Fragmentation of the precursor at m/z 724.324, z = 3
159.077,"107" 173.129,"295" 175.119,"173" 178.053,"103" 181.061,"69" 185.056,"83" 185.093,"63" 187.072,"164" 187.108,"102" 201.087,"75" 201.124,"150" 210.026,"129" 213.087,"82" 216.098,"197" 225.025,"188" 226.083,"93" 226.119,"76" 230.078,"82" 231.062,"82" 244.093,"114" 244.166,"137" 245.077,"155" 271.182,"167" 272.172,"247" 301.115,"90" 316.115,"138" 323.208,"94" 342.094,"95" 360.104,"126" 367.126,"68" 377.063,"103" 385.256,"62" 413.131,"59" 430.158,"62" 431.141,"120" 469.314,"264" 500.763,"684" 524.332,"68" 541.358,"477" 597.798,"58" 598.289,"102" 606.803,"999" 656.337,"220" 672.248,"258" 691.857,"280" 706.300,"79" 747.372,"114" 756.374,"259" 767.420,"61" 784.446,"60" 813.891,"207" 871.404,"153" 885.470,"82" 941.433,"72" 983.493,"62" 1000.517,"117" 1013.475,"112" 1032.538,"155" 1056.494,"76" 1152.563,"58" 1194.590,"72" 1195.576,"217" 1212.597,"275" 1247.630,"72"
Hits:
  ADNEDDEAVPDSEQDIRPR (very strong, 99%)
PTMs: none; Matched intensity: 73%; Bond coverage: 13 of 18; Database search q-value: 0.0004; Neutral mass: 2169.950 Da; Order taken from the database: A1-D2, P10-D11, S12-E13, Q14-D15, I16-R17
What each peak is: {"a2": 159.077, "y1": 175.119, "PD-CO internal": 185.093, "b2": 187.072, "EA internal": 201.087, "PD internal": 213.087, "NE-CO internal": 216.098, "NE-H2O internal": 226.083, "DN internal": 230.078, "DD internal": 231.062, "NE internal": 244.093, "ED internal": 245.077, "y4^2": 271.182, "y2": 272.172, "b3": 301.115, "DEA internal": 316.115, "EDD-H2O internal": 342.094, "EDD internal": 360.104, "b4-NH3": 413.131, "b4": 430.158, "DDEA internal": 431.141, "y8^2": 500.763, "y4-NH3": 524.332, "y4": 541.358, "y10-H2O^2": 597.798, "y10-NH3^2": 598.289, "y10^2": 606.803, "y11^2": 656.337, "PDSEQD internal": 672.248, "y12^2": 691.857, "y13-H2O^2": 747.372, "y13^2": 756.374, "y6-NH3": 767.420, "y6": 784.446, "y14^2": 813.891, "y15^2": 871.404, "y8-NH3": 983.493, "y8": 1000.517, "y10-H2O": 1194.590, "y10-NH3": 1195.576, "y10": 1212.597}

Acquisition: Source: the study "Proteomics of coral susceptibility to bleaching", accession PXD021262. Experimental condition: organism: Montipora capitata; material: coral tissue and skeletal matrix. Enzyme: trypsin. The peptide ions were fragmented by HCD; the mass spectrometer was Q Exactive.